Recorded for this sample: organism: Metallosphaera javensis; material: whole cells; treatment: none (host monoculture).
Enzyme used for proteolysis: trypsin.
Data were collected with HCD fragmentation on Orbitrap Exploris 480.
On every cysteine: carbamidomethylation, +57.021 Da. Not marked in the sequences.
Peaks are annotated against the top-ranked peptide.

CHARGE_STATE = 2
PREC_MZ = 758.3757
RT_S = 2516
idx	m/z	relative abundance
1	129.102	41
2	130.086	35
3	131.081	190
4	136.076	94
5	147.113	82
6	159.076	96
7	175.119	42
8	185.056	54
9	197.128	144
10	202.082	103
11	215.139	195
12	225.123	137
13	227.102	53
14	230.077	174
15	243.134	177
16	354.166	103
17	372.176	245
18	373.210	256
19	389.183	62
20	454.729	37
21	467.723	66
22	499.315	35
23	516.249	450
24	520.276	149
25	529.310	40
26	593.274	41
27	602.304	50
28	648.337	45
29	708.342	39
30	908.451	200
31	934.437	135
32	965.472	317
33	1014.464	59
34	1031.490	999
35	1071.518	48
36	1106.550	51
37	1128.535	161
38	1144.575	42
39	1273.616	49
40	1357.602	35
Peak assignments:
| m/z | ion |
|---|---|
| 175.119 | y1 |
| 708.342 | y6 |
| 934.437 | y8 |
| 467.723 | y8²⁺ |
| 1031.490 | y9 |
| 516.249 | y9²⁺ |
| 1144.575 | y10 |
| 1273.616 | y11 |
| 243.134 | b2 |
| 372.176 | b3 |
| 1014.464 | y9-NH3 |
| 225.123 | b2-H2O |
| 354.166 | b3-H2O |
| 215.139 | a2 |
| 227.102 | int(PE) |
| 136.076 | Y immonium |
Peptide call: EIEIPPENAYGQR (confidence 0.99)
Modifications: none
Formula: C66H102N18O23
Precursor mass error: +0.2 ppm
Intensity explained: 54%
Bonds covered: 6 of 12
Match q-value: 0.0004
Observed mass: 1514.737 Da
Order not fixed by the main ion series: E1-I2, P6-E7, N8-Q12